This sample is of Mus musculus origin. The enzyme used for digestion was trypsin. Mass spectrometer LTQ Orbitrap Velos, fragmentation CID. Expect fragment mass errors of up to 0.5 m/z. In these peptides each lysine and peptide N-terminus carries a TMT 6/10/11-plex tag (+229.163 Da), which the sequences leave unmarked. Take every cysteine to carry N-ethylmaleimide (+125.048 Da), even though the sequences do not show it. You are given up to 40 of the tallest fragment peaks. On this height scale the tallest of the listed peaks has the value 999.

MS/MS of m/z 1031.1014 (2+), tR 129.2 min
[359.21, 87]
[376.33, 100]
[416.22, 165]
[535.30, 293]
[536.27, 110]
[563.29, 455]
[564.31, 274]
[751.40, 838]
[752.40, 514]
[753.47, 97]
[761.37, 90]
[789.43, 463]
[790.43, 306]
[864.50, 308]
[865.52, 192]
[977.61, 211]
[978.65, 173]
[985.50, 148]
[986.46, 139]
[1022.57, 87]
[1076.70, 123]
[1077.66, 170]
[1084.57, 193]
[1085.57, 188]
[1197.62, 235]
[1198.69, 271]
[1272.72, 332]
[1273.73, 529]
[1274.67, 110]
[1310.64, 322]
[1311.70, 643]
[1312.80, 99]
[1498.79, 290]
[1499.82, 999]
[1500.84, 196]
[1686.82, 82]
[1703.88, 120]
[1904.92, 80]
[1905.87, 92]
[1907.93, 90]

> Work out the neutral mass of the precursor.
From (m/z − 1.00728) × 2 we get 2060.188 Da.

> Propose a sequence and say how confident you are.
1) EGFPEPVVILPFMK: high

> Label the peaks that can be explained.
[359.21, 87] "b1"
[376.33, 100] "y1"
[416.22, 165] "b2"
[535.30, 293] "a3"
[536.27, 110] "none"
[563.29, 455] "b3"
[564.31, 274] "none"
[751.40, 838] "y4"
[752.40, 514] "y4+i"
[753.47, 97] "none"
[761.37, 90] "a5"
[789.43, 463] "b5"
[790.43, 306] "b5+i"
[864.50, 308] "y5"
[865.52, 192] "y5+i"
[977.61, 211] "y6"
[978.65, 173] "none"
[985.50, 148] "b7"
[986.46, 139] "none"
[1022.57, 87] "none"
[1076.70, 123] "y7"
[1077.66, 170] "none"
[1084.57, 193] "b8"
[1085.57, 188] "none"
[1197.62, 235] "b9"
[1198.69, 271] "none"
[1272.72, 332] "y9"
[1273.73, 529] "none"
[1274.67, 110] "none"
[1310.64, 322] "b10"
[1311.70, 643] "none"
[1312.80, 99] "none"
[1498.79, 290] "y11"
[1499.82, 999] "none"
[1500.84, 196] "none"
[1686.82, 82] "none"
[1703.88, 120] "none"
[1904.92, 80] "none"
[1905.87, 92] "none"
[1907.93, 90] "none"

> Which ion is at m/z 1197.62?
m/z 1197.62 is labelled b9, which refers to the first 9 residues (EGFPEPVVI), charge 1+.

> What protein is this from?
Tyrosine-protein kinase receptor UFO (Axl, Q00993), residues 605 to 618.